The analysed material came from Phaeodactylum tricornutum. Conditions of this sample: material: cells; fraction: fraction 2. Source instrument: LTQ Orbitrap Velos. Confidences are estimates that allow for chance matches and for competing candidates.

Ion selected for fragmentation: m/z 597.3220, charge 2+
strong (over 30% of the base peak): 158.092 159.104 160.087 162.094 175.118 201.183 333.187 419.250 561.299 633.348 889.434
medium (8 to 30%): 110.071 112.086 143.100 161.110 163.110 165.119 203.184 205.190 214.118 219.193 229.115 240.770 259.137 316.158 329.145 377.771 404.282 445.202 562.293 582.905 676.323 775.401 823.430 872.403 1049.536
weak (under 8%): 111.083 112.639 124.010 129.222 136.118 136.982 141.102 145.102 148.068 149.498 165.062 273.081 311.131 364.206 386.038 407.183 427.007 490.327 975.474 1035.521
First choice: (itraq8)-NVDVEGTR
Assignment confidence: 0.99
Not ruled out: none in contention
Modified residues: an iTRAQ 8-plex tag on the N-terminus
Chemical formula: C42[13C]7H84N15[15N]O18
Calculated mass: 1192.6355 Da
Residues the ladder does not order: V4-E5, G6-T7
Marked peaks: {"Imm-R-NH3": 112.086, "y1-NH3": 158.092, "y1": 175.118, "y2-NH3": 259.137, "y3-NH3": 316.158, "y3": 333.187, "b1": 419.250, "y4-NH3": 445.202, "a2": 490.327, "y5": 561.299, "y5 M+1": 562.293, "b3": 633.348, "y6": 676.323, "y7": 775.401}